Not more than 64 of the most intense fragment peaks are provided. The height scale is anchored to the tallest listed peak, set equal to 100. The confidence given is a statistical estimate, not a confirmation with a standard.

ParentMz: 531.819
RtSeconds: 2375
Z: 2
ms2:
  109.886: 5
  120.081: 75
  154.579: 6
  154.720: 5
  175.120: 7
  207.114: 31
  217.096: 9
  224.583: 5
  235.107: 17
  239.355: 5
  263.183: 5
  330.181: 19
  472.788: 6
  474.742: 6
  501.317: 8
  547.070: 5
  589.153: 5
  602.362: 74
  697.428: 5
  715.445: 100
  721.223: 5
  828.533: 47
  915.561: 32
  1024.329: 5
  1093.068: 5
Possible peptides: {"FSILTNLVR": "very strong, 99%"}
Mods: none
Chemical formula: C49H83N13O13
Neutral mass: 1061.623 Da
Residues whose order the peaks leave open: N6-V8
Ions assigned:
mz,ion
120.08,imm F
175.12,y1
207.11,a2
217.10,b2-H2O
235.11,b2
330.18,b3-H2O
501.32,y4
602.36,y5
697.43,y6-H2O
715.45,y6
828.53,y7
915.56,y8

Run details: The analysed material came from Periplaneta americana. Proteolysis: trypsin. Acquisition details: instrument Q Exactive, fragmentation HCD.